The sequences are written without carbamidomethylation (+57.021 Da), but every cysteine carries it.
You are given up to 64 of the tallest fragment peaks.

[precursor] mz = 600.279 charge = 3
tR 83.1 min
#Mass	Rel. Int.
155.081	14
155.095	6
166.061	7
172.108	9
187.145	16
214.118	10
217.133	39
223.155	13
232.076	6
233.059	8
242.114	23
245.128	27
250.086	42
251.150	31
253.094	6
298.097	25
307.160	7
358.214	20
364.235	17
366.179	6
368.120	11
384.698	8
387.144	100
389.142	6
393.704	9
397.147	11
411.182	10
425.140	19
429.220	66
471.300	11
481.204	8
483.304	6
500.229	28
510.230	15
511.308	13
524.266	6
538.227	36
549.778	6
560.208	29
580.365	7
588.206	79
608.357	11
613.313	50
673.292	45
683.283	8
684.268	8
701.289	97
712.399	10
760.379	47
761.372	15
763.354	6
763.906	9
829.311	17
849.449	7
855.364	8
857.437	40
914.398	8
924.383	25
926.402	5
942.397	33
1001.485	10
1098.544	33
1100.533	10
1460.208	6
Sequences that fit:
1. YGDDHIPGSPFLIHCA	confident, 99%
Monoisotopic mass: 1797.8145 Da
Matched intensity: 80%
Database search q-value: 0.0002
Protein's organism: Ramazzottius varieornatus
Order taken from the database: Y1-H5, C15-A16
Ion assignments: 387.144 y3; 701.289 b6; 588.206 b5; 429.220 y7^2+; 613.313 y5; 760.379 y6; 673.292 a6; 250.086 y2; 857.437 y7; 217.133 int. PF-CO; 1098.544 y10; 942.397 b9; 251.150 int. HI; 560.208 a5; 500.229 y4; 245.128 int. PF; 298.097 int. HC; 924.383 b9-H2O; 242.114 int. PGS; 358.214 int. PFL; 425.140 int. GDDH; 364.235 int. LIH; 155.081 int. PG; 223.155 int. HI-CO; 368.120 int. DDH; 608.357 int. PFLIH; 471.300 int. PFLI; 411.182 int. IHC; 1001.485 y9; 855.364 b8; 481.204 int. DDHI; 914.398 a9; 683.283 b6-H2O; 307.160 y5^2+; 524.266 int. LIHC; 549.778 y10^2+; 366.179 int. DHI; 253.094 int. DH; 232.076 y2-H2O

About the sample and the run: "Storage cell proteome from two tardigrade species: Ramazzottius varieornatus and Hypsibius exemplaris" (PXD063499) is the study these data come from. Species in the dataset: Ramazzottius varieornatus and Hypsibius exemplaris. Two tardigrade species with different desiccation tolerance were compared by proteomics of their isolated storage cells, aiming to identify protein differences that could explain the tolerance disparity. Storage cells were isolated from starved adult animals of each species. Sample details: material: storage cells; treatment: starved 48 h. Digestion: trypsin. The measurements used Orbitrap Exploris 480 as the mass spectrometer and HCD for fragmentation.